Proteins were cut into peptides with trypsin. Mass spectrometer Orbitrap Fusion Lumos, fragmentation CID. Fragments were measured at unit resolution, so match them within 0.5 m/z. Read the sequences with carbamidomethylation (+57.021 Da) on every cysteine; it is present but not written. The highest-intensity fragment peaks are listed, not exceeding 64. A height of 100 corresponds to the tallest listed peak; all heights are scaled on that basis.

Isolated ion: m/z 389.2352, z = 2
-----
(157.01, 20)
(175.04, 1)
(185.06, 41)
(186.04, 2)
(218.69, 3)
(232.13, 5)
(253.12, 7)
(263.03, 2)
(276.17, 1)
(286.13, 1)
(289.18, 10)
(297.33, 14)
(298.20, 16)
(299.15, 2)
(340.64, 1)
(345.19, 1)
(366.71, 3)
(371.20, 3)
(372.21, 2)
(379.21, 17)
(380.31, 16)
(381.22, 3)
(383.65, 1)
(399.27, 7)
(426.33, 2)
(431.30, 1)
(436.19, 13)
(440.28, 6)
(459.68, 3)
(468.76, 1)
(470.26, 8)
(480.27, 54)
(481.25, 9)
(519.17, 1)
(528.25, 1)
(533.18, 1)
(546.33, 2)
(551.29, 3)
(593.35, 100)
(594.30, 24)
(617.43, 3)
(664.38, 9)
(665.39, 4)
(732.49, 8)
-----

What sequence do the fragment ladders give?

The precursor at m/z 389.2352 with charge 2+ has a neutral mass of 776.456 Da.

y ladder as read from the C-terminus, with water plus a proton (19.018) as the base:
y2 232.13: +213.11 = possibly G + R, or N + V (order not shown)
y3 379.21: +147.08 = F
y4 480.27: +101.06 = T
y5 593.35: +113.08 = L/I
y6 664.38: +71.03 = A
MH+ exceeds the last y ion by 113.08, corresponding to L/I

Reading from the N-terminal end, the b series starts at a proton (1.007):
b2 185.06: +184.05 = possibly A + L/I, or P + S (order not shown)
b3 298.20: +113.14 = L/I
b4 399.27: +101.07 = T
b5 546.33: +147.06 = F
MH+ - H2O - last b ion: 213.12 = possibly G + R, or N + V (order not shown)

Combined: LALTF[gap 213.11]. These steps give only the mass of each gap. Any L could be I.

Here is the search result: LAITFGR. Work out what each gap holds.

GR accounts for the 213.11 gap (calc. 213.123).
Calculated mass 776.454 Da; observed 776.456 Da.

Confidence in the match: 0.99
Peak annotations: 232.13 [y2]; 379.21 [y3]; 480.27 [y4]; 593.35 [y5]; 297.33 [y5++]; 664.38 [y6]; 185.06 [b2]; 298.20 [b3]; 399.27 [b4]; 546.33 [b5]; 371.20 [a4]; 157.01 [a2 or y1-H2O]; 481.25 [y4 iso1]; 594.30 [y5 iso1]; 665.39 [y6 iso1]